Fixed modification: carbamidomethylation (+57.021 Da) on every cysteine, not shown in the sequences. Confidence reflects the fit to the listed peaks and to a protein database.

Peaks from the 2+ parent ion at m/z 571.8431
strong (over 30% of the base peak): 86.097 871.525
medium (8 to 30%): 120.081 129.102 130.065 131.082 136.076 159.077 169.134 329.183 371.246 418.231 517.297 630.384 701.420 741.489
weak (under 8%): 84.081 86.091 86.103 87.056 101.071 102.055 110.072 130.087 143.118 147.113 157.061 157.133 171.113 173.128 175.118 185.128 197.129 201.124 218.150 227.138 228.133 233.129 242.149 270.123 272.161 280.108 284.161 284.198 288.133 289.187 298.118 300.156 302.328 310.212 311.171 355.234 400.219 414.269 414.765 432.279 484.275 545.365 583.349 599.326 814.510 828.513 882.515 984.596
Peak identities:
- y1, 147.113
- y2, 218.150
- y3, 289.187
- y4, 418.231
- y5, 517.297
- y6, 630.384
- y7, 701.420
- y8, 814.510
- y9, 871.525
- b2, 159.077
- b3, 272.161
- b4, 329.183
- y1-H2O, 129.102
- y1-NH3, 130.087
- y2-NH3, 201.124
- y4-H2O, 400.219
- b4-H2O, 311.171
- a2, 131.082
- internal-IG-CO, 143.118
- internal-AI-CO, 157.133
- internal-IG, 171.113
- internal-AI, 185.128
- internal-AIG, 242.149
- internal-IGL, 284.198
- internal-VEA, 300.156
- internal-AIGL, 355.234
- Imm-K-NH3, 84.081
- Imm-L/I, 86.097
- Imm-E, 102.055
First choice: SAIGLAIVEAAK
Confidence: high
Molecular formula: C51H91N13O16
Precursor mass error: +0.9 ppm
Explained intensity: 66%
Measured neutral mass: 1141.672 Da

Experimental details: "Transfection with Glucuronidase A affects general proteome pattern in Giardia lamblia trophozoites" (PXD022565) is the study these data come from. Material from Giardia duodenalis assemblage B was analysed. Recorded for this sample: strain: WBC6; material: trophozoites; genotype: wild type (untransfected); medium: modified TYI-S-33. Enzyme used for proteolysis: trypsin. Mass spectrometer: Q Exactive HF. Fragmentation method: HCD.